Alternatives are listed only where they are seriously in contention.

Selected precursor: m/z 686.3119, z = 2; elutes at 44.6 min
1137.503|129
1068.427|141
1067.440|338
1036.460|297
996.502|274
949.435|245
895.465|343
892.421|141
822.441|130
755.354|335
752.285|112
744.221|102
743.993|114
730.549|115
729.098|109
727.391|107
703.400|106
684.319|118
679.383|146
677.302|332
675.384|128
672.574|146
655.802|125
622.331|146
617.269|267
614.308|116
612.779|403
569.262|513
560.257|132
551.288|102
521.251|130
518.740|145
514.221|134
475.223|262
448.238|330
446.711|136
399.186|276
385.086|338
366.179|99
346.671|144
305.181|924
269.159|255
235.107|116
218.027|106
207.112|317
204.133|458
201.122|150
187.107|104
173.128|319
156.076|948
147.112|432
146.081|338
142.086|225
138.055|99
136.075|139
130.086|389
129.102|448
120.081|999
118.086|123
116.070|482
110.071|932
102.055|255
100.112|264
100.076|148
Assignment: FSTSGHAYTDTGK
Confidence: secure
Competing matches: -
Calculated mass: 1370.6103 Da | Share of listed intensity explained: 55% | Source protein: Non-selective voltage-gated ion channel VDAC3 (VDAC3, Q9Y277) | Species: Homo sapiens | Measured neutral mass: 1370.609 Da | Order not fixed by the main ion series: T9-D10
Ion assignments:
  110.071 immonium H
  120.081 immonium F
  129.102 y1-H2O
  130.086 y1-NH3
  136.075 immonium Y
  147.112 y1
  187.107 y2-NH3
  204.133 y2
  207.112 a2
  235.107 b2
  305.181 y3
  446.711 y8^2
  475.223 y9^2
  518.740 y10^2
  521.251 y5
  560.257 y11-H2O^2
  569.262 y11^2
  612.779 y12^2
  617.269 b6
  677.302 precursor-H2O^2
  684.319 y6
  755.354 y7
  892.421 y8
  949.435 y9
  1036.460 y10
  1067.440 b10
  1137.503 y11

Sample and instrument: Derived from Homo sapiens. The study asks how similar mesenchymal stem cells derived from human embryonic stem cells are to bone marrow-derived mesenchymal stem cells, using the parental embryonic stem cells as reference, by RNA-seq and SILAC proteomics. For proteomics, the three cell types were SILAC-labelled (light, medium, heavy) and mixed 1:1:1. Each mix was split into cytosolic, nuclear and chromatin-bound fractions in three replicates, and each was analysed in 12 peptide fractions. The sample: material: cultured cells; method: SILAC triplex (light, medium, heavy), Q Exactive HCD DDA; mixed cell types: embryonic stem cells, embryonic stem cell-derived MSC, bone marrow-derived MSC; extract: chromatin-bound protein fraction; fraction: 8. The method of fragmentation was HCD.